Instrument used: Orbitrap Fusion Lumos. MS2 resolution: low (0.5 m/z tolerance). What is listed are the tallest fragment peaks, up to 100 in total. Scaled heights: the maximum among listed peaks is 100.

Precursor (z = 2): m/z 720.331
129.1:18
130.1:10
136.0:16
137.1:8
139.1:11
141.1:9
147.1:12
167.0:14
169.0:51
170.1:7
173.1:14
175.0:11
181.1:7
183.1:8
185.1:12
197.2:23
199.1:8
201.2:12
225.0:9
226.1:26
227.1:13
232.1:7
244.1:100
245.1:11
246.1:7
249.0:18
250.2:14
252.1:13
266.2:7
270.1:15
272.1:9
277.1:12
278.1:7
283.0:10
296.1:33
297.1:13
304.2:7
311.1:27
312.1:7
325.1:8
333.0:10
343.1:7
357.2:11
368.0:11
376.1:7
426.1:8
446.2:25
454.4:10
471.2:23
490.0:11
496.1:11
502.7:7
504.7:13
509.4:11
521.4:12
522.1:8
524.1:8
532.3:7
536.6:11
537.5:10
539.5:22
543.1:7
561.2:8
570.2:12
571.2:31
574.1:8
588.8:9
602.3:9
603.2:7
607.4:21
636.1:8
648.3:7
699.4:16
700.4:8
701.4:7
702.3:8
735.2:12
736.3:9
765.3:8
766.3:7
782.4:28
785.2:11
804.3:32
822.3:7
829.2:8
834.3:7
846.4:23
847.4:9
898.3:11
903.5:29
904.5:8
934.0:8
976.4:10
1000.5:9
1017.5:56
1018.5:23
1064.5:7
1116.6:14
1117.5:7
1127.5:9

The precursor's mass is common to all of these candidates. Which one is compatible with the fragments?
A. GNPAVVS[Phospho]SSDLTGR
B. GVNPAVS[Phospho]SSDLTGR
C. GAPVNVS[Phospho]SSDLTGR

Choose C, GAPVNVS[Phospho]SSDLTGR. In terms of matched b and y ions, the counts are 8 for A, 9 for B and 12 for C.

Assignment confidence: 0.95
Explained peaks: {"129.1": "b2", "175.0": "y1", "226.1": "b3", "232.1": "y2", "325.1": "b4", "333.0": "y3", "446.2": "y4", "521.4": "b6-17", "561.2": "y5", "607.4": "b7-98 or y12-98^2", "648.3": "y6", "735.2": "y7", "804.3": "y8-98", "903.5": "y9-98", "904.5": "y9-98 13C", "976.4": "b10-18", "1017.5": "y10-98", "1018.5": "y10-98 13C", "1116.6": "y11-98", "1117.5": "y11-98 13C"}